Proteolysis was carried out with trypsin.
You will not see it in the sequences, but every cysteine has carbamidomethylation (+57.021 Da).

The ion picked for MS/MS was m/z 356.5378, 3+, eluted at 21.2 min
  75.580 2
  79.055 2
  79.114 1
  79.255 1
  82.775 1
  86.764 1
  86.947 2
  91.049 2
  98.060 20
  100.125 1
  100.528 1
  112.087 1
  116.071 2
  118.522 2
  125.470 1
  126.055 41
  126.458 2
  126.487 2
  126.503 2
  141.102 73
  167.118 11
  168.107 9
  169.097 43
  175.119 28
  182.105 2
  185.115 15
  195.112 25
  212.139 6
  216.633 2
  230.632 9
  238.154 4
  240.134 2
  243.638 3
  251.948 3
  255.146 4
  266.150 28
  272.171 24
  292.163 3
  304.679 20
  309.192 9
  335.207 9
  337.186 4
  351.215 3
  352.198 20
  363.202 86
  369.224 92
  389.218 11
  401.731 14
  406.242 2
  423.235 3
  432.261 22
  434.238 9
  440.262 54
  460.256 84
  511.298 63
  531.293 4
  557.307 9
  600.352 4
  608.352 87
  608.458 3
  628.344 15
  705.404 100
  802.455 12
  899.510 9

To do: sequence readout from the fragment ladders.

The precursor ion at m/z 356.5378 carries charge 3+, so its neutral mass is 1066.592 Da.

y series (read from the C-terminus; start 19.018, water plus a proton):
y1 175.119: +156.101 = R
y2 272.171: +97.052 = P
y3 369.224: +97.053 = P
y4 440.262: +71.038 = A
y5 511.298: +71.036 = A
y6 608.352: +97.054 = P
y7 705.404: +97.052 = P
y8 802.455: +97.051 = P
y9 899.510: +97.055 = P
Intact peptide (MH+) less the final y ion: 168.09 = a gap that fits A + P (order open)

Start at 1.007 (a proton) and follow the b series from the N-terminus:
b2 169.097: +168.090 = a gap that fits A + P (order open)
b3 266.150: +97.053 = P
b4 363.202: +97.052 = P
b5 460.256: +97.054 = P
b6 557.307: +97.051 = P
b7 628.344: +71.037 = A

Combined: {168.090}PPPPAAPPR. These steps give only the mass of each gap.

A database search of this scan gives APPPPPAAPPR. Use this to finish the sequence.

Gap 168.090 -> AP (168.090)
Its calculated mass is 1066.592 Da, and the precursor gives 1066.592.

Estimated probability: 98%
Ion assignments: 175.12: y1 +R, 272.17: y2 +P, 369.22: y3 +P, 185.12: y3++, 440.26: y4 +A, 511.30: y5 +A, 608.35: y6 +P, 304.68: y6++, 705.40: y7 +P, 802.46: y8 +P, 401.73: y8++, 899.51: y9 +P, 169.10: b2 +AP, 266.15: b3 +P, 363.20: b4 +P, 460.26: b5 +P, 557.31: b6 +P, 628.34: b7 +A, 255.15: y2-NH3, 351.22: y3-H2O, 352.20: y3-NH3, 423.24: y4-NH3, 141.10: a2, 238.15: a3, 335.21: a4, 432.26: a5, 600.35: a7, 167.12: int. PP-CO, 195.11: int. PP, 240.13: int. PAA, 292.16: int. PPP, 337.19: int. PPAA, 389.22: int. PPPP, 434.24: int. PPPAA, 531.29: int. PPPPAA, 112.09: immonium R-NH3